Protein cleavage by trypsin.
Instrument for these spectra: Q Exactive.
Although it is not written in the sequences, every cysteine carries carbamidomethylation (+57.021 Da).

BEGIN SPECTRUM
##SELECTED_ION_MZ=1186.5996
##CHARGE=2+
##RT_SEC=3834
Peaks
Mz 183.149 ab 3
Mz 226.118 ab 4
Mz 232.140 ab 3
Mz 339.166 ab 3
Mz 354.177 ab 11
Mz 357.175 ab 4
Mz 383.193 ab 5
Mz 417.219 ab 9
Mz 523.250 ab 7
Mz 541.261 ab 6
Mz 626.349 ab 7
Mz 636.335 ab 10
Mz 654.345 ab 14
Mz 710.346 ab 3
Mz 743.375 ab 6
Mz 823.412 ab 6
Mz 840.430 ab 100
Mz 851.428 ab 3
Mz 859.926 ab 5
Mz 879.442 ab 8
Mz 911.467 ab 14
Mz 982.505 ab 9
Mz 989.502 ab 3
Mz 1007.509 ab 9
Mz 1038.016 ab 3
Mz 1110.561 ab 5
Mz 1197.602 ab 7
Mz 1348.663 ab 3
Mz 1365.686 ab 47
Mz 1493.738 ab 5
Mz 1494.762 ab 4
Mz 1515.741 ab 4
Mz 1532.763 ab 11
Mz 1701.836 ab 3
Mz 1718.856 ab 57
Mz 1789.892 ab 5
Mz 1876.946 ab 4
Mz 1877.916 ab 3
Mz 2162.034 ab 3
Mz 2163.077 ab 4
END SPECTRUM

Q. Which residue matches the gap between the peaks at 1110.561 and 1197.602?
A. Peak-to-peak difference 87.041; matches serine (S), residue mass 87.032.

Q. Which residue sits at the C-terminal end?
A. Arginine (R).

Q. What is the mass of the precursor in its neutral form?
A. First m/z − 1.00728, then × 2: 2371.185 Da.

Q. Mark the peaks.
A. 183.149 is a2, 226.118 is internal PQ, 232.140 is y2, 354.177 is internal PQQ, 357.175 is internal PTSA, 383.193 is internal PSPT, 417.219 is y4, 541.261 is internal PSPTSA, 626.349 is a7, 636.335 is b7-18, 654.345 is b7, 743.375 is y7, 823.412 is y8-17, 840.430 is y8, 851.428 is y17-17^2, 859.926 is y17^2, 911.467 is y9, 982.505 is y10, 989.502 is y20^2, 1007.509 is b10, 1038.016 is y21^2, 1110.561 is y11, 1197.602 is y12, 1348.663 is y14-17, 1365.686 is y14, 1493.738 is y15, 1515.741 is b16-17, 1532.763 is b16, 1701.836 is y17-17, 1718.856 is y17, 1789.892 is y18, 1876.946 is y19, 2162.034 is y22

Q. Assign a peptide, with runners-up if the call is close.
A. LPSPTSAPQQPASQAAPPTQGQGR
Probability: 99%